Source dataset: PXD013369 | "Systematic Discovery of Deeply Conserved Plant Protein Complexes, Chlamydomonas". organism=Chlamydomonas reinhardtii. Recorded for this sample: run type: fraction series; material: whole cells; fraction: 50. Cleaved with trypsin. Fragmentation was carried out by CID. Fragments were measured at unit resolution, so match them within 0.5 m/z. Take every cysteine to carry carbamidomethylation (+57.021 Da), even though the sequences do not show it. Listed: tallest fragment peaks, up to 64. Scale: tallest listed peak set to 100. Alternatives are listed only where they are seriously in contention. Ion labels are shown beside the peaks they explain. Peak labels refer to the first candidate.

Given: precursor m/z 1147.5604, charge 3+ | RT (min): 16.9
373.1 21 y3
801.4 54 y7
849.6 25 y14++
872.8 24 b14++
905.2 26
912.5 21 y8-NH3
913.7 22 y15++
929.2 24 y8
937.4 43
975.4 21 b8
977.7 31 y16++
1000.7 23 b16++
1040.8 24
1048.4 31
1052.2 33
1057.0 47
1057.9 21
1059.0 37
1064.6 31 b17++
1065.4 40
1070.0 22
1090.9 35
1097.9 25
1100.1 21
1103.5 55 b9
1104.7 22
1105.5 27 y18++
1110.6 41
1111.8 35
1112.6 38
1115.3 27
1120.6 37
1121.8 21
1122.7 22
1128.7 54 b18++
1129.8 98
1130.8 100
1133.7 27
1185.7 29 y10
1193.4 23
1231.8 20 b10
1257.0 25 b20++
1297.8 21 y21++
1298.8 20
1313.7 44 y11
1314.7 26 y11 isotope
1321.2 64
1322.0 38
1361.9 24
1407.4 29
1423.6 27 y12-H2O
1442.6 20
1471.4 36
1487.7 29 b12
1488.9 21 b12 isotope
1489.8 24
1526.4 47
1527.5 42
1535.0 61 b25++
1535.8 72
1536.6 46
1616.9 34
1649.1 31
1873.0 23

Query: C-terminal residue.
It is lysine (K).

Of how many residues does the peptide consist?
Residue count: 28.

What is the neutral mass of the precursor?
3439.659 Da [(m/z − 1.00728) × 3].

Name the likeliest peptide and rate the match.
- LVQQQHLQQQQQQQQQQQQQQGDQQPEK 99%

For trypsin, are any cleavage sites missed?
Zero missed sites.

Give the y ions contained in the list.
y3, y7, y8, y10, y11, y14, y15, y16, y18 and y21.

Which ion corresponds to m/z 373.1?
The signal at m/z 373.1 is annotated y3: the last 3 residues (PEK), charge 1+.